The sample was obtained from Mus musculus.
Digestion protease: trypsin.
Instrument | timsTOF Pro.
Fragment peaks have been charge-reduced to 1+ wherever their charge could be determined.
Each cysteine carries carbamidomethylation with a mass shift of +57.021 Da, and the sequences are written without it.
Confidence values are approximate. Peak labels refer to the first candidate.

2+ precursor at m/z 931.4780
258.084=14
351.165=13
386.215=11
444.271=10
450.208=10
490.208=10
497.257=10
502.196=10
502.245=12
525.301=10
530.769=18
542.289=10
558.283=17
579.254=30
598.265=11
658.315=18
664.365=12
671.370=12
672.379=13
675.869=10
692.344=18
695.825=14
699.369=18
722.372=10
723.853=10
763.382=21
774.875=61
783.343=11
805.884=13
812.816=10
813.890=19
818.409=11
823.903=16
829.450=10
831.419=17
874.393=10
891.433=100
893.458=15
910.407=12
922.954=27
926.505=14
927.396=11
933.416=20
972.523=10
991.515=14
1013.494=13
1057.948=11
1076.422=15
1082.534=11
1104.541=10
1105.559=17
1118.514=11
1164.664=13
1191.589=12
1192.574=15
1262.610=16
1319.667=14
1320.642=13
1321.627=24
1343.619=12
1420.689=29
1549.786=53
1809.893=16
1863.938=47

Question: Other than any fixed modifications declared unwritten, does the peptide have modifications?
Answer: Affirmative: oxidation on M17.

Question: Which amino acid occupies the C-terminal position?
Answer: R = arginine.

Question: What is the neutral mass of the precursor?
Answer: Taking the proton mass 1.00728 off the m/z and then multiplying by 2 gives 1860.941 Da.

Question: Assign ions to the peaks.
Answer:
* 891.43 = y8
* 774.88 = y15²⁺
* 579.25 = y4
* 1420.69 = y14
* 922.95 = prec-NH3²⁺
* 763.38 = y6
* 692.34 = y5
* 831.42 = y16²⁺
* 1262.61 = y12
* 926.51 = y9-CH4SO
* 1191.59 = y11
* 671.37 = b7
* 386.22 = y3-CH4SO
* 1082.53 = b12-NH3
* 1104.54 = y10
* 450.21 = y3
* 874.39 = y8-NH3
* 525.30 = b5-H2O

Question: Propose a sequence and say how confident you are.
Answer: LSLQTGASNVGAAIEQM[Oxidation]R
ID confidence: 99%
Close rivals: none

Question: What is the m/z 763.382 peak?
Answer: m/z 763.382: y6, the last 6 residues (AIEQMR), charge 1+.

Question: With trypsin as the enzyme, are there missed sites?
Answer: Zero missed sites.

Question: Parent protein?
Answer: Collagen alpha-5(VI) chain (Col6a5, A6H584), residues 337 to 354.